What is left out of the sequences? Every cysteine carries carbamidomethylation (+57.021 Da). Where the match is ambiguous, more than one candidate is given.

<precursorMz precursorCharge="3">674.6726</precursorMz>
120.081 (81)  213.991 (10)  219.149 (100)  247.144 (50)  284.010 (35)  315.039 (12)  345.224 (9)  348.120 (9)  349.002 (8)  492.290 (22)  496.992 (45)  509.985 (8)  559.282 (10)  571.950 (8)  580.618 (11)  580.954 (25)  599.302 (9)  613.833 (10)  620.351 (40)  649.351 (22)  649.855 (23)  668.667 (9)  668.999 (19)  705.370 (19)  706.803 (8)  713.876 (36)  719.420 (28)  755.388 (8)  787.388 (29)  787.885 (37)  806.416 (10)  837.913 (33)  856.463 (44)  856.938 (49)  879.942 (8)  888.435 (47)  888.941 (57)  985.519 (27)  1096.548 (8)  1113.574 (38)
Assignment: VFTTM[+15.9949]EALQEHVQFGIR (99%)
Modifications: oxidation on M5
Monoisotopic mass: 2021.0040 Da
Precursor mass error: -4.0 ppm
Protein's organism: Homo sapiens
Order not fixed by the main ion series: V1-F2, G15-R17
Identified fragments: [(120.081, "imm F"), (219.149, "a2"), (247.144, "b2"), (345.224, "y3"), (348.120, "int M[+15.9949]EA"), (492.290, "y4"), (613.833, "y10++"), (620.351, "y5"), (649.351, "y11++"), (649.855, "y11++ isotope"), (668.667, "precursor-H2O+++"), (668.999, "precursor-NH3+++"), (705.370, "y12-NH3++"), (713.876, "y12++"), (719.420, "y6"), (755.388, "y13-CH4SO++"), (787.388, "y13++"), (787.885, "y13++ isotope"), (837.913, "y14++"), (856.463, "y7"), (888.435, "y15++"), (888.941, "y15++ isotope"), (985.519, "y8"), (1096.548, "y9-NH3"), (1113.574, "y9")]

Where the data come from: organism=Homo sapiens. Proteins were cut into peptides with trypsin. MS2 fragmentation method: HCD.